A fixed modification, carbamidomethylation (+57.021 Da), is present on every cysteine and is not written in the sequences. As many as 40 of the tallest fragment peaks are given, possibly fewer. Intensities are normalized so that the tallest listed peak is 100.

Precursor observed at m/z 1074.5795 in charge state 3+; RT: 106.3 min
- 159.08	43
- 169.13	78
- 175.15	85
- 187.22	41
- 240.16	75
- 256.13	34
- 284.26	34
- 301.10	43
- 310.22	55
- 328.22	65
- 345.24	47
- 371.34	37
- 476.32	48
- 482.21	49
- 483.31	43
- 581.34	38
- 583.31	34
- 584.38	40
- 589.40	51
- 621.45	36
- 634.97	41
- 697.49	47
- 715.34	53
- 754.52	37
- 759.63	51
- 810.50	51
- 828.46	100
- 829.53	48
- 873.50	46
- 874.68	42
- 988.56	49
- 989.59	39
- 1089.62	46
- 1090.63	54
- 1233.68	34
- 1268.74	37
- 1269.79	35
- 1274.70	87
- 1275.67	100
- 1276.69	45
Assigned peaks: y1 (175.15) | b2 (301.10) | y3 (345.24) | y4 (476.32) | y5 (589.40) | b11²⁺ (634.97) | b6 (715.34) | b14²⁺ (754.52) | y7 (759.63) | b7 (828.46) | b7 iso1 (829.53) | y8 (873.50) | y9 (988.56) | y9 iso1 (989.59) | y10 (1089.62) | b11 (1268.74) | b11 iso1 (1269.79) | y12 (1274.70)
Match: YHSLTILPETLPAALEVVGQTDNGIIMAVR
Match confidence: secure
Chemical formula: C144H237N37O44S
Calculated monoisotopic mass: 3220.7166 Da
Precursor mass error: +0.0 ppm
Cleavages seen: 14 of 29
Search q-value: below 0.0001
Measured neutral mass: 3220.717 Da

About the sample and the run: The origin of the sample is Mycolicibacterium smegmatis. Conditions of this sample: material: whole cells; medium: Middlebrook 7H9; time: mid-exponential phase (OD600 0.8); genotype: wild type. Proteins were cut into peptides with trypsin. Source instrument: Orbitrap Fusion. Fragment m/z values are accurate only to about 0.5.